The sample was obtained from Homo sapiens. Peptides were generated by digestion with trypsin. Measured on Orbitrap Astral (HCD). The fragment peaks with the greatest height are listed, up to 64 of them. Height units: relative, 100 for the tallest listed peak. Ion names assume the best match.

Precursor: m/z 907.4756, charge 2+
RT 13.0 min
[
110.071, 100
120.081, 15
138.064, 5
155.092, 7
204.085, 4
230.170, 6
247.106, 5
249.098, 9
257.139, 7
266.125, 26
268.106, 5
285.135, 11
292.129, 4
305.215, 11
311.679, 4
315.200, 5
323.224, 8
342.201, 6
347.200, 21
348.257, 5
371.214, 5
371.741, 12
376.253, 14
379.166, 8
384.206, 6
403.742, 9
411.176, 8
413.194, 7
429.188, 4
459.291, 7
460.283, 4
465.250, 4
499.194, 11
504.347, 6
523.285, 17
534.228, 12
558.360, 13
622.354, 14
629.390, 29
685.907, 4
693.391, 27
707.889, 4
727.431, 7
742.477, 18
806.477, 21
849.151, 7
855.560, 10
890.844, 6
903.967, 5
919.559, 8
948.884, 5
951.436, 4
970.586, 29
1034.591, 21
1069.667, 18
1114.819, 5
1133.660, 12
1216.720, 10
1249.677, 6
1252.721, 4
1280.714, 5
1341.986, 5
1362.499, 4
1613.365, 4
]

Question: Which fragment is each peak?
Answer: 534.228 -> y4, 376.253 -> b1 +[+304.2071]-A, 523.285 -> b2 +M[+15.9949], 622.354 -> b3 +V, 693.391 -> b4 +A, 806.477 -> b5 +L, 919.559 -> b6 +I, 1034.591 -> b7 +D, 1133.660 -> b8 +V, 1280.714 -> b9 +F, 379.166 -> y3-H2O, 459.291 -> b2-CH4SO, 558.360 -> b3-CH4SO, 629.390 -> b4-CH4SO, 742.477 -> b5-CH4SO, 855.560 -> b6-CH4SO, 970.586 -> b7-CH4SO, 1216.720 -> b9-CH4SO, 348.257 -> a1, 1252.721 -> a9, 342.201 -> internal-LID, 413.194 -> internal-FHQ, 429.188 -> internal-HQY, 110.071 -> immonium H, 120.081 -> immonium F, 305.215 -> intact tag

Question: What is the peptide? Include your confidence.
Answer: [+304.2071]-AM[+15.9949]VALIDVFHQYS - confident, 99%

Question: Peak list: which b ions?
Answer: b1, b2, b3, b4, b5, b6, b7, b8 and b9.

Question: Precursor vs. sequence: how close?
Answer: A theoretical m/z of 907.4775 puts the error at -2.1 ppm.

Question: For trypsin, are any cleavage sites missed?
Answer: The peptide contains none.

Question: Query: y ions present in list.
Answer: y4.